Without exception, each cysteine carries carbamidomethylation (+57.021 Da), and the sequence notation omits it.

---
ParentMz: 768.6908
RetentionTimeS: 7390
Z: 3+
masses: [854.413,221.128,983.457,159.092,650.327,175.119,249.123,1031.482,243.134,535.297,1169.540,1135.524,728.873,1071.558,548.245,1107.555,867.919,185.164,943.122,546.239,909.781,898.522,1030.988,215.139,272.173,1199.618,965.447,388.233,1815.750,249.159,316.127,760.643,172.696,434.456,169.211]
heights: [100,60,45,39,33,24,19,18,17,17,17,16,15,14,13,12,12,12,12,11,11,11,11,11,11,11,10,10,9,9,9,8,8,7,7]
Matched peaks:
y1 +R 175.119
y3 +VN 388.233
y4 +F 535.297
y5 +D 650.327
y7 +GF 854.413
y8 +E 983.457
y9 +W 1169.540
b10 1135.524
y8-H2O 965.447
a2 249.159
int(WE) 316.127
W immonium 159.092
Possible peptides:
  IYKGEATEQDWEGFDFVNR, 0.90
Modifications: none
Formula: C104H146N26O34
Precursor mass error: +0.5 ppm
From protein: NADH-quinone oxidoreductase subunit F (nuoF, O66841)
Position in protein: 367-385
Protein's organism: Aquifex aeolicus
Order taken from the database: I1-D10, G13-F14, V17-N18

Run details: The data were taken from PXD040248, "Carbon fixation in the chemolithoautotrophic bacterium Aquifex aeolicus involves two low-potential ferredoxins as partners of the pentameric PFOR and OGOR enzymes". The sample was obtained from Aquifex aeolicus. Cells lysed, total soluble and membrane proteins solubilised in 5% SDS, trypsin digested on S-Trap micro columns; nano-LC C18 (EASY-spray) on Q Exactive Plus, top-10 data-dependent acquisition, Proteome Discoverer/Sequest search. Sample conditions: strain: VF5; material: cells; medium: SME mineral medium with H2/CO2 and thiosulfate; time: late exponential phase; extract: soluble fraction. Proteins were digested with trypsin. Fragmented using HCD.